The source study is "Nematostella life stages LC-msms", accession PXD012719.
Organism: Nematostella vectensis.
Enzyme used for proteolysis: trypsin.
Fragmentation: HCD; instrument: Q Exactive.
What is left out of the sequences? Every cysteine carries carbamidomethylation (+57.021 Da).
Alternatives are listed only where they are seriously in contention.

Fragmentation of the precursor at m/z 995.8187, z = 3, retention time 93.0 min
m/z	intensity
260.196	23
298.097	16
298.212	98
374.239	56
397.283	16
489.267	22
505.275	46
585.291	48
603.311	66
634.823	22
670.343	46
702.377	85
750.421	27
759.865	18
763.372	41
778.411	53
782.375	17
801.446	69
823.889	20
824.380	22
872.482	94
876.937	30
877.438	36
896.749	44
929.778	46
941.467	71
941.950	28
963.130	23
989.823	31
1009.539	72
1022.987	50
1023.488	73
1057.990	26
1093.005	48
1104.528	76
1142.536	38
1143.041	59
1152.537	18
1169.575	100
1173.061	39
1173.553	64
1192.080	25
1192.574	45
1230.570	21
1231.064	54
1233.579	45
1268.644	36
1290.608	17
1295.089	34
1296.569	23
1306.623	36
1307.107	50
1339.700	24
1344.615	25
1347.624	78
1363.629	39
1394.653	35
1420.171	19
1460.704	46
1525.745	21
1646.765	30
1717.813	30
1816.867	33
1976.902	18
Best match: VVVVEDHYYEGGIGEAVCHAVVNDNIK (prob. 0.99)
Modified residues: only the fixed ones | Calculated monoisotopic mass: 2984.4338 Da | Precursor mass error: +0.2 ppm | Share of listed intensity explained: 89% | Bonds covered: 24 of 26 | Protein's organism: Nematostella vectensis | Stretches of unproven order: G14-E15
Marked peaks: [(260.196, "y2"), (298.097, "internal CH"), (298.212, "b3"), (374.239, "y3"), (397.283, "b4"), (489.267, "y4"), (505.275, "y9^2+"), (585.291, "y10^2+"), (603.311, "y5"), (634.823, "y11^2+"), (670.343, "y12^2+"), (702.377, "y6"), (763.372, "y14^2+"), (778.411, "b7"), (801.446, "y7"), (823.889, "b15^2+"), (872.482, "y8"), (876.937, "y17^2+"), (877.438, "y17^2+ iso1"), (896.749, "y24^3+"), (929.778, "y25^3+"), (941.467, "b8"), (989.823, "parent-H2O^3+"), (1009.539, "y9"), (1022.987, "y19^2+"), (1023.488, "y19^2+ iso1"), (1093.005, "b20^2+"), (1104.528, "b9"), (1142.536, "b21^2+"), (1143.041, "b21^2+ iso1"), (1152.537, "y10-NH3"), (1169.575, "y10"), (1173.061, "y21^2+"), (1173.553, "y21^2+ iso1"), (1192.080, "b22^2+"), (1192.574, "b22^2+ iso1"), (1230.570, "y22^2+"), (1231.064, "y22^2+ iso1"), (1233.579, "b10"), (1268.644, "y11"), (1290.608, "b11"), (1295.089, "y23^2+"), (1306.623, "b24^2+"), (1344.615, "y24^2+"), (1347.624, "b12"), (1363.629, "b25^2+"), (1420.171, "b26^2+"), (1460.704, "b13"), (1525.745, "y14"), (1646.765, "b15"), (1717.813, "b16"), (1816.867, "b17"), (1976.902, "b18")]